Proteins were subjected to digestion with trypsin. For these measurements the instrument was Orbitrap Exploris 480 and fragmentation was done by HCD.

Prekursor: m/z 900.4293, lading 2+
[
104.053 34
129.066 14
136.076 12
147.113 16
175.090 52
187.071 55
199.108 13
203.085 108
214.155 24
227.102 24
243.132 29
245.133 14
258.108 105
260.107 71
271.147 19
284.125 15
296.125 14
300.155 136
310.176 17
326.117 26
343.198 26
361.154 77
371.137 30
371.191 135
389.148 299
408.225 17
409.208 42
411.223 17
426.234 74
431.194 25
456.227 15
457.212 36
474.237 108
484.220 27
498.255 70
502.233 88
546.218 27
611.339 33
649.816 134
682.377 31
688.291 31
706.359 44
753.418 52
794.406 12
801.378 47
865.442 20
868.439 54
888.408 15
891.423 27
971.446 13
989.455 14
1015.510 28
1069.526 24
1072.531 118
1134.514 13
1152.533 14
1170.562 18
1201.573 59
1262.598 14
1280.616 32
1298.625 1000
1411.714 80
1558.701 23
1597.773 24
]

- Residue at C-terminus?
  It is lysine (K).

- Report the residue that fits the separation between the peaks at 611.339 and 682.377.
  The observed gap, 71.038, agrees with the residue mass of alanine (A), 71.037.

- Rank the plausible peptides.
  1. MAGELPEGFDAAISTYK: 99%

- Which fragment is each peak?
  147.11 y1+; 310.18 y2+; 411.22 y3+; 498.26 y4+; 611.34 y5+; 682.38 y6+; 753.42 y7+; 868.44 y8+; 1015.51 y9+; 1072.53 y10+; 1201.57 y11+; 1298.63 y12+; 649.82 y12++; 1411.71 y13+; 706.36 y13++; 1597.77 y15+; 203.09 b2+; 260.11 b3+; 389.15 b4+; 502.23 b5+; 1280.62 y12-H2O+; 371.14 b4-H2O+; 484.22 b5-H2O+; 175.09 a2+; 361.15 a4+; 474.24 a5+; 891.42 prec-H2O++; 129.07 int(AG); 187.07 int(GE); 199.11 int(PE-CO); 227.10 int(PE); 243.13 int(EL); 258.11 int(AGE); 284.13 int(PEG); 300.16 int(GEL); 343.20 int(AAIS); 371.19 int(AGEL); 431.19 int(PEGF); 546.22 int(PEGFD); 104.05 imm(M); 136.08 imm(Y)

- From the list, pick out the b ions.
  b2, b3, b4 and b5.